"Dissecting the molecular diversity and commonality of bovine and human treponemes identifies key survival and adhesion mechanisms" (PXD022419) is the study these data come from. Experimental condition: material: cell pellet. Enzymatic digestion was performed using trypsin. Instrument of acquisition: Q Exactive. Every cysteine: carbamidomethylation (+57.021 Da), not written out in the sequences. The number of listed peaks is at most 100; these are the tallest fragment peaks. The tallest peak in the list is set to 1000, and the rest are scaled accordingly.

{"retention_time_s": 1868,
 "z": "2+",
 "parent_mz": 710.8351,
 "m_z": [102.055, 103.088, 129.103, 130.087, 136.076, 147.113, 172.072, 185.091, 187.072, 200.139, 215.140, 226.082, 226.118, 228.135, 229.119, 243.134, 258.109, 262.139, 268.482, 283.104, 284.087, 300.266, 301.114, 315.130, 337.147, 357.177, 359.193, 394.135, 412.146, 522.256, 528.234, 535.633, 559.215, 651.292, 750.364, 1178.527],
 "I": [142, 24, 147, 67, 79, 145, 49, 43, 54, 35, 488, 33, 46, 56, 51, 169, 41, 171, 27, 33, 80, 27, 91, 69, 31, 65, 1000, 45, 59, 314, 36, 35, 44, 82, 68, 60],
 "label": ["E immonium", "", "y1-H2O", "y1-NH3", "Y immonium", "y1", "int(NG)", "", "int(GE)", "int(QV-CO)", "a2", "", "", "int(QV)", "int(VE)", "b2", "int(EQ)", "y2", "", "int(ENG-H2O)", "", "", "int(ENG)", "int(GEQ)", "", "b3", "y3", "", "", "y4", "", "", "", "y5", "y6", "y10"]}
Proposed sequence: IENGEQVEYPDK [0.99]
Elemental formula: C61H93N15O24
Calculated mass: 1419.6518 Da
Bond coverage: 8 of 11